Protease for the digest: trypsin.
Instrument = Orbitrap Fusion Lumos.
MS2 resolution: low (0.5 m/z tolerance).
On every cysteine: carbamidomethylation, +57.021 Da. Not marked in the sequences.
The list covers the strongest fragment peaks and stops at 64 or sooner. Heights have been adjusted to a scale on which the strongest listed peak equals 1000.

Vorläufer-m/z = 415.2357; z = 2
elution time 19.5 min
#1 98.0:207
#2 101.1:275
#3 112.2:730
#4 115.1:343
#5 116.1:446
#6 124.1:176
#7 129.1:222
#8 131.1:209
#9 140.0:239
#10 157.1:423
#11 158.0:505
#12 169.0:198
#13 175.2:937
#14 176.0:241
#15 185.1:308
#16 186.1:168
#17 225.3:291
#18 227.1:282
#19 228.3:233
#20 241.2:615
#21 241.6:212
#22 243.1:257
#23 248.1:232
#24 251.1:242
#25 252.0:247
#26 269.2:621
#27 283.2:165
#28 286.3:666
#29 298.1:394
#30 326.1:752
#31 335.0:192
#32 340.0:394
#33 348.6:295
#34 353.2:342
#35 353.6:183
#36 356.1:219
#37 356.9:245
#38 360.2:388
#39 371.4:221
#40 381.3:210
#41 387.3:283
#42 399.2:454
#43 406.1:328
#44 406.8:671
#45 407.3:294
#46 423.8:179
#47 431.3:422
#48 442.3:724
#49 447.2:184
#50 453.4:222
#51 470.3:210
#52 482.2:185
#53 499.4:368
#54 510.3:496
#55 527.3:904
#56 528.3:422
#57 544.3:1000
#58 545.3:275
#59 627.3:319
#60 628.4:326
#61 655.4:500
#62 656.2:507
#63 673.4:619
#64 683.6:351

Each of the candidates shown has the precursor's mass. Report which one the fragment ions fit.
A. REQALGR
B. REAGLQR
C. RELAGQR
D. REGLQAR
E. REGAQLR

C

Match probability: 0.99
Assigned peaks: 129.1 -> a1 | 157.1 -> y1-H2O | 175.2 -> y1 | 286.3 -> b2 | 360.2 -> y3 | 381.3 -> b3-H2O | 399.2 -> b3 | 406.1 -> parent-H2O^2+ | 431.3 -> y4 | 453.4 -> b4-NH3 | 470.3 -> b4 | 527.3 -> b5 | 528.3 -> b5 iso1 | 544.3 -> y5 | 545.3 -> y5 iso1 | 655.4 -> b6 | 673.4 -> y6